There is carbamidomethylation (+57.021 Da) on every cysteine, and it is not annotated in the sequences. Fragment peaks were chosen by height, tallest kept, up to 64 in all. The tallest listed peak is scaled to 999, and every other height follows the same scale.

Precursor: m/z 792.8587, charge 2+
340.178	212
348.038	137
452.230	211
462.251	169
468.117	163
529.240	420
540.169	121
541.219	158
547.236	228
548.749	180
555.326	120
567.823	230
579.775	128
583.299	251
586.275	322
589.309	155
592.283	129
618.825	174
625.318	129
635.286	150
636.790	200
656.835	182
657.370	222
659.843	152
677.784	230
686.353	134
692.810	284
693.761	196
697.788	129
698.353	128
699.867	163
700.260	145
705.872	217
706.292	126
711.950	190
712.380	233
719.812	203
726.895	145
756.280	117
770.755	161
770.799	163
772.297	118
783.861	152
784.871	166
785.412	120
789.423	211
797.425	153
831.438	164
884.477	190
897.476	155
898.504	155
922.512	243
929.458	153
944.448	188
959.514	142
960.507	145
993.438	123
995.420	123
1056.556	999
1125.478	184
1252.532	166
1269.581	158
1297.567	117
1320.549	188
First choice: SLDKEEQYMQWK, low
Precursor neutral mass: 1583.703 Da
Marked peaks:
- y4, 592.283
- y9, 1269.581
- y9^2, 635.286
- y10^2, 692.810
- b8, 993.438
- b10, 1252.532
- b11^2, 719.812
- y7-NH3, 995.420
- prec-H2O^2, 783.861

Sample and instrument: Sample details: organism: Macaca fascicularis; material: sperm. The enzyme used for digestion was trypsin. The mass spectrometer used for acquisition was timsTOF Pro.